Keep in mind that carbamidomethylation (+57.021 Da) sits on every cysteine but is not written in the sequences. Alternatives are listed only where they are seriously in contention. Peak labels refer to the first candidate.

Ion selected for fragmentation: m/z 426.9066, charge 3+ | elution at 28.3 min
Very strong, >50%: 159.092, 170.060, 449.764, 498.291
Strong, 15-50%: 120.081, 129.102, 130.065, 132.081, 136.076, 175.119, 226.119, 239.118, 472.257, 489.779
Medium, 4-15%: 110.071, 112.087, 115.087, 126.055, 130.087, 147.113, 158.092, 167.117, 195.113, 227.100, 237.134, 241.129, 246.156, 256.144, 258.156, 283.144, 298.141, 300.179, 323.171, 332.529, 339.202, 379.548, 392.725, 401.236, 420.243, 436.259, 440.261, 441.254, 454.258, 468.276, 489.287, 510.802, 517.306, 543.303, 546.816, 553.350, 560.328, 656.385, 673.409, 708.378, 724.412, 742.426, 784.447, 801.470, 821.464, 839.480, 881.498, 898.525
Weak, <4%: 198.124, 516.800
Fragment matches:
112.087,imm. R-NH3
158.092,y1-NH3
159.092,imm. W
167.117,internal-PP-CO
175.119,y1
195.113,internal-PP
198.124,internal-PQ-CO
226.119,internal-PQ
256.144,a2
300.179,y8³⁺
323.171,internal-PPQ
332.529,y9³⁺
339.202,internal-PQL
392.725,y7-NH3²⁺
401.236,y7²⁺
436.259,internal-PPQL
441.254,y8-NH3²⁺
449.764,y8²⁺
472.257,y4-NH3
489.287,y4
489.779,y9-NH3²⁺
498.291,y9²⁺
543.303,y5-NH3
546.816,y10²⁺
560.328,y5
656.385,y6-NH3
673.409,y6
784.447,y7-NH3
801.470,y7
881.498,y8-NH3
898.525,y8
Match: WPPPQLAASRR
Estimated confidence: firm
Theoretical neutral mass: 1277.6993 Da; Mass error: -1.0 ppm; Share of listed intensity explained: 57%; Backbone bonds with an ion: 8 of 10; Order not fixed by the main ion series: A8-R10

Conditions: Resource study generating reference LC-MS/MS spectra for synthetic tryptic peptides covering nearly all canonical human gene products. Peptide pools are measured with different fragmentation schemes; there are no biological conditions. Recorded for this sample: run type: standard. Fragmentation technique: HCD. No biological sample was used; the peptides were synthesised.